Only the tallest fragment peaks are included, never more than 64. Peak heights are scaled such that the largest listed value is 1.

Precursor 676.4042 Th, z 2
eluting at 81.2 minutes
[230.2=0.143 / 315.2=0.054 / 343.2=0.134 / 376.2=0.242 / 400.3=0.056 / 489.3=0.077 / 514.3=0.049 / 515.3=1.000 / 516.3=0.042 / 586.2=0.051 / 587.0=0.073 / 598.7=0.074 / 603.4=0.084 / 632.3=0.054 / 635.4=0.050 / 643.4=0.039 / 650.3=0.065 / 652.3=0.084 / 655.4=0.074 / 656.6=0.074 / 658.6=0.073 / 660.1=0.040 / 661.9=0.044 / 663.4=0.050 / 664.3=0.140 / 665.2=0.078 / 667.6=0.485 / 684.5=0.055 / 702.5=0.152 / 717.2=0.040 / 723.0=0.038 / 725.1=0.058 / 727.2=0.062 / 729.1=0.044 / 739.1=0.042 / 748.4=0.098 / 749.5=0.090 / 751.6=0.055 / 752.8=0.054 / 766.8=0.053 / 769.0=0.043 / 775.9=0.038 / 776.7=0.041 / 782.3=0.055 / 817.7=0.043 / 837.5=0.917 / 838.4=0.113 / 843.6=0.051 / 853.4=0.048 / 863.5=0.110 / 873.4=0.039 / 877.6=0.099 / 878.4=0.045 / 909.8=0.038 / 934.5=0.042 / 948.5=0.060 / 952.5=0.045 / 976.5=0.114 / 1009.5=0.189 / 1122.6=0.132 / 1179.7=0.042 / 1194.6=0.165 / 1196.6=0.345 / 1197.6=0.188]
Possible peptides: {"(tmt)-LGDYANLK(tmt)": "99%"}
Chemical formula: C56[13C]8H104N12[15N]2O17
Monoisotopic mass: 1350.7913 Da
Precursor error: +1.9 ppm
Source protein: Spectrin alpha chain, erythrocytic 1 (SPTA1, P02549)
Protein positions: 1496-1503
Measured neutral mass: 1350.794 Da
Residues the ladder does not order: Y4-A5
Peak annotations:
[230.2=0.143 ? / 315.2=0.054 a1 / 343.2=0.134 b1 / 376.2=0.242 y1 / 400.3=0.056 b2 / 489.3=0.077 y2 / 514.3=0.049 ? / 515.3=1.000 b3 / 516.3=0.042 b3 isotope / 586.2=0.051 ? / 587.0=0.073 ? / 598.7=0.074 ? / 603.4=0.084 y3 / 632.3=0.054 ? / 635.4=0.050 ? / 643.4=0.039 ? / 650.3=0.065 ? / 652.3=0.084 ? / 655.4=0.074 ? / 656.6=0.074 ? / 658.6=0.073 ? / 660.1=0.040 ? / 661.9=0.044 ? / 663.4=0.050 ? / 664.3=0.140 ? / 665.2=0.078 ? / 667.6=0.485 p-H2O++ / 684.5=0.055 ? / 702.5=0.152 ? / 717.2=0.040 ? / 723.0=0.038 ? / 725.1=0.058 ? / 727.2=0.062 ? / 729.1=0.044 ? / 739.1=0.042 ? / 748.4=0.098 ? / 749.5=0.090 ? / 751.6=0.055 ? / 752.8=0.054 ? / 766.8=0.053 ? / 769.0=0.043 ? / 775.9=0.038 ? / 776.7=0.041 ? / 782.3=0.055 ? / 817.7=0.043 ? / 837.5=0.917 y5 / 838.4=0.113 y5 isotope / 843.6=0.051 ? / 853.4=0.048 ? / 863.5=0.110 b6 / 873.4=0.039 ? / 877.6=0.099 ? / 878.4=0.045 ? / 909.8=0.038 ? / 934.5=0.042 y6-H2O / 948.5=0.060 a7 / 952.5=0.045 y6 / 976.5=0.114 b7 / 1009.5=0.189 y7 / 1122.6=0.132 ? / 1179.7=0.042 ? / 1194.6=0.165 ? / 1196.6=0.345 ? / 1197.6=0.188 ?]

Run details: In terms of species, the sample is from Homo sapiens. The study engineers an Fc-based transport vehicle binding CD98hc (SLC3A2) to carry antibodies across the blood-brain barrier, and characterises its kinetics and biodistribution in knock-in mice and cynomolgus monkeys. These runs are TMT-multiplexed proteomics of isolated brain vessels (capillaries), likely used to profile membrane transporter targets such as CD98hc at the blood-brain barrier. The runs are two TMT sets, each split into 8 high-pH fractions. Proteolysis: trypsin. The fragmentation method was CID, and the measurements were made on Orbitrap Fusion. MS2 resolution: low (0.5 m/z tolerance).